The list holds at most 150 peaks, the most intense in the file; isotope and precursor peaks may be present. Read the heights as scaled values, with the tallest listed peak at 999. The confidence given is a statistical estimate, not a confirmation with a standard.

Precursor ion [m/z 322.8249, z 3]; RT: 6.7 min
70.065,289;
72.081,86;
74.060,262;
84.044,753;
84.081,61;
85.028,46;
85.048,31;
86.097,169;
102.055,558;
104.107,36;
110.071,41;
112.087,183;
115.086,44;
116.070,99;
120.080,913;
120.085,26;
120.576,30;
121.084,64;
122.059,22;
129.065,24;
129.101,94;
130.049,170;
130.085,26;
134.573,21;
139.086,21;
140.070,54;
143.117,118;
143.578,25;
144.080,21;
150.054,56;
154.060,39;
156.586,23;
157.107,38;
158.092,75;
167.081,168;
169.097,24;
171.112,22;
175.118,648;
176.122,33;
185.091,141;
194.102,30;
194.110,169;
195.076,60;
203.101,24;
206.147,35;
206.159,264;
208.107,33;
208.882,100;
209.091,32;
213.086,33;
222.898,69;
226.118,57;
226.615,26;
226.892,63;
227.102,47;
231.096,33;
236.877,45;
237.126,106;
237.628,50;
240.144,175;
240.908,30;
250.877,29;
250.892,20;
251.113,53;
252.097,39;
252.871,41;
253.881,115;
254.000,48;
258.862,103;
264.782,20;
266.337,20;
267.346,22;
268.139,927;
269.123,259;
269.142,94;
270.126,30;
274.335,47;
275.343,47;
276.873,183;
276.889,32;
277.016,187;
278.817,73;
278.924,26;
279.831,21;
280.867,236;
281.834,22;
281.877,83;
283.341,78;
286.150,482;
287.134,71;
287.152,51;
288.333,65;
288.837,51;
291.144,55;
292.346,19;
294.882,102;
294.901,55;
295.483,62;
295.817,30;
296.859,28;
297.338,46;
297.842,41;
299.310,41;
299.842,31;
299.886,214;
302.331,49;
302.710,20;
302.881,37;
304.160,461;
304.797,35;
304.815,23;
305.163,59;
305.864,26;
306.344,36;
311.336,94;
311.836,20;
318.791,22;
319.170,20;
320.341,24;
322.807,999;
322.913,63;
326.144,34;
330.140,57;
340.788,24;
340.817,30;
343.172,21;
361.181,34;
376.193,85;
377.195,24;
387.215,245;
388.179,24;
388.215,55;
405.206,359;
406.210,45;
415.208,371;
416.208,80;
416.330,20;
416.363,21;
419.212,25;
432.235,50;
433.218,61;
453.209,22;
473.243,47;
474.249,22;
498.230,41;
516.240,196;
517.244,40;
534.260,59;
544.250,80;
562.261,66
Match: ERFETER (0.99)
Elemental formula: C40H63N13O15 | Precursor mass error: -3.9 ppm | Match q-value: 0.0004 | From protein: Isoform 5 of LIM domain-binding protein 3 (Ldb3, Q9JKS4-5) | Observed mass: 965.453 Da | Order taken from the database: none
Matched peaks:
m/z 268.14: b2-H2O
m/z 120.08: Imm-F
m/z 84.04: Imm-E-H2O
m/z 175.12: y1
m/z 102.06: a1
m/z 286.15: b2
m/z 304.16: y2
m/z 415.21: b3-H2O
m/z 405.21: y3
m/z 74.06: Imm-T
m/z 269.12: b2-NH3
m/z 516.24: y4-H2O
m/z 112.09: Imm-R-NH3
m/z 269.14: b2-H2O iso1
m/z 416.21: b3-H2O iso1
m/z 544.25: b4-H2O
m/z 158.09: y1-NH3
m/z 287.13: y2-NH3
m/z 562.26: b4
m/z 121.08: Imm-F iso1
m/z 433.22: b3
m/z 305.16: y2 iso1
m/z 287.15: b2 iso1
m/z 406.21: y3 iso1
m/z 517.24: y4-H2O iso1
m/z 157.11: y1-H2O
m/z 208.11: b3-H2O^2
m/z 213.09: internal-ET-H2O
m/z 176.12: y1 iso1
m/z 231.10: internal-ET
m/z 85.05: Imm-E-H2O iso1
m/z 270.13: b2-NH3 iso1
m/z 194.10: y3-H2O^2
m/z 143.58: b2^2
m/z 419.21: y6^2
m/z 388.18: y3-NH3
m/z 203.10: internal-ET-CO
m/z 134.57: b2-H2O^2

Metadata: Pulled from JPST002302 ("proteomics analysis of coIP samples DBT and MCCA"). Origin (species): Mus musculus. Digest: trypsin. Tandem mass spectra were obtained on Q Exactive by means of HCD fragmentation.